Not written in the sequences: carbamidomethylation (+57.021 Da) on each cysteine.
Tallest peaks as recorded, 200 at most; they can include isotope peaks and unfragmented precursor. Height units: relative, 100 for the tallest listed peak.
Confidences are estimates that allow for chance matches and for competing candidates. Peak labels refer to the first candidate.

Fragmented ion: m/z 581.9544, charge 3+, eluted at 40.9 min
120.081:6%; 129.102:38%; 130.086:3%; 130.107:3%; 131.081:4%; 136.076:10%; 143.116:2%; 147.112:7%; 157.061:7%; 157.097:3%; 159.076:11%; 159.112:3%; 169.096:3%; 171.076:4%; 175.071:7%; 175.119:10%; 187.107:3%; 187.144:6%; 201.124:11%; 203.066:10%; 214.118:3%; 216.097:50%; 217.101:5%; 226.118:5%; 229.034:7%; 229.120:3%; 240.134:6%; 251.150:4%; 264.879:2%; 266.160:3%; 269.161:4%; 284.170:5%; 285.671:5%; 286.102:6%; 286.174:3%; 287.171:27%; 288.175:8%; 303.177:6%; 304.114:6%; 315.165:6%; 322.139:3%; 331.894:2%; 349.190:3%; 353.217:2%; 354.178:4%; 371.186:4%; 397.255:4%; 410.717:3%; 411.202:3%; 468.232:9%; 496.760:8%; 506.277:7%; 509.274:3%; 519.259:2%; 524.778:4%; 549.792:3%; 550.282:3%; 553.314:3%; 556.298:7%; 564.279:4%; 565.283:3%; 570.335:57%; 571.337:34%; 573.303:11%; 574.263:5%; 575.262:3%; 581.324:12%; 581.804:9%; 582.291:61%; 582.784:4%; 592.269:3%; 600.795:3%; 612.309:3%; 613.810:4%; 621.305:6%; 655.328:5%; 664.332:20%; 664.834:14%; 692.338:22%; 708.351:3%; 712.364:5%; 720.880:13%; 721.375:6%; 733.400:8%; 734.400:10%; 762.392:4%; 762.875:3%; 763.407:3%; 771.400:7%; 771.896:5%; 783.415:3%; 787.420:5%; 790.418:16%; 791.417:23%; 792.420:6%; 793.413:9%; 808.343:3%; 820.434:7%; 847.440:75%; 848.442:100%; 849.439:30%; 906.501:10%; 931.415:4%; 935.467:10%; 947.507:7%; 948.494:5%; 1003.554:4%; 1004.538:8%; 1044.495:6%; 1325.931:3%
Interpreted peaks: 147.112: y1 +K, 284.170: y2 +H, 397.255: y3 +L, 783.415: y6 +DRD, 556.298: y9^2+ +SQI, 613.810: y10^2+ +D, 664.332: y11^2+ +T, 720.880: y12^2+ +L, 771.400: y13^2+ +T, 203.066: b2 +SD, 304.114: b3 +T, 129.102: y1-H2O, 130.086: y1-NH3, 266.160: y2-H2O, 655.328: y11-H2O^2+, 712.364: y12-NH3^2+, 762.392: y13-H2O^2+, 762.875: y13-NH3^2+, 286.102: b3-H2O, 175.071: a2, 130.107: y1-H2O iso1, 664.834: y11^2+ iso1, 721.375: y12^2+ iso1, 771.896: y13^2+ iso1
Peptide call: SDTLTDSQIDRDLHK (highly likely)
Formula: C71H118N22O29
Calculated mass: 1742.8435 Da
Explained intensity: 17%
Bond coverage: 9 of 14
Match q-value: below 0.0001
From protein: Probable helicase senataxin (SETX, Q7Z333)
Location: 950-964
Species: Homo sapiens
Observed mass: 1742.841 Da
Probable co-eluting peptide: TGGVGGYPAVGAR [z=2] - 159.076: b2, 175.119: y1, 216.097: b3, 303.177: y3, 315.165: b4, 570.335: y6, 592.269: b7, 733.400: y7, 790.418: y8, 847.440: y9

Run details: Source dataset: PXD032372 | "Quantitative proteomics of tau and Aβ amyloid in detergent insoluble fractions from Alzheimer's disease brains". The biological material was derived from Homo sapiens. Sample conditions: material: frontal cortex; clinical group: Alzheimer's disease. Proteins were cut into peptides with trypsin. Data were collected with HCD fragmentation on Orbitrap Eclipse.